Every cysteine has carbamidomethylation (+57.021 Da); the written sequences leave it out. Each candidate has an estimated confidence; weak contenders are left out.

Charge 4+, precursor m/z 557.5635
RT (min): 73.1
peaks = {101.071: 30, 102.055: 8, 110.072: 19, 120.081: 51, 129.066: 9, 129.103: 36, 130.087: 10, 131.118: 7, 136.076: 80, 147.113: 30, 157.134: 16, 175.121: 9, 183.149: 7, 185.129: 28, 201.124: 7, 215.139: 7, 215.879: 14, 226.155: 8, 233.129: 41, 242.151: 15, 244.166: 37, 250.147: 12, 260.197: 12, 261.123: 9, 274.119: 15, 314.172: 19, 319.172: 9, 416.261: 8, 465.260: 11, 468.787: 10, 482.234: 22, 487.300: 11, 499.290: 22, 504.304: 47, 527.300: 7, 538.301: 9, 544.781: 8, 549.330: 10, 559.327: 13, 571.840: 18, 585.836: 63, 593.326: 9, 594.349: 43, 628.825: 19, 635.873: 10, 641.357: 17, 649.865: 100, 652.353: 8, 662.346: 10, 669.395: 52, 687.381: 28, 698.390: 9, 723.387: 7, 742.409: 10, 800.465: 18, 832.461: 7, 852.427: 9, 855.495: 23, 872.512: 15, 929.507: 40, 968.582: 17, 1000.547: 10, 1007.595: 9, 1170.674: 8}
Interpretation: KVNRIPLDAYQPYLGPGTPK (99%)
Molecular formula: C103H163N27O28
Precursor mass error: +3.9 ppm
Matched intensity: 55%
Backbone bonds with an ion: 10 of 19
Order taken from the database: K1-V2, N3-D8, L14-G15, P16-T18
Peak assignments: imm. Q 101.071, y1-H2O 129.103, y1-NH3 130.087, imm. Y 136.076, y1 147.113, y2-H2O 226.155, int PY-CO 233.129, y2 244.166, y5++ 250.147, int PY 261.123, y9++ 465.260, b8++ 468.787, y5 499.290, b9++ 504.304, y6-H2O 538.301, b10++ 585.836, b11-NH3++ 641.357, b11++ 649.865, y7 669.395, b12++ 698.390, y8 832.461, y9 929.507, y18++ 1000.547, b9 1007.595, b10 1170.674
Probable co-eluting peptide: LAELEAALQR (2+, m/z 557.32): y1 175.121, b2 185.129, b3 314.172, y3 416.261, y4 487.300, y6 687.381, y7 800.465

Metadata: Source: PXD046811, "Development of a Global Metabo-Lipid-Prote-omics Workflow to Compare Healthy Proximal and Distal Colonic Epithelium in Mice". The material is from Mus musculus. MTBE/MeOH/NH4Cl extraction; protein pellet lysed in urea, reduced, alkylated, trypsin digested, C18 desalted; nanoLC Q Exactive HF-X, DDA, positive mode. Experimental condition: genotype: wild type; health: healthy. The proteins were cleaved with trypsin. The fragmentation method was HCD, and the measurements were made on Q Exactive HF-X.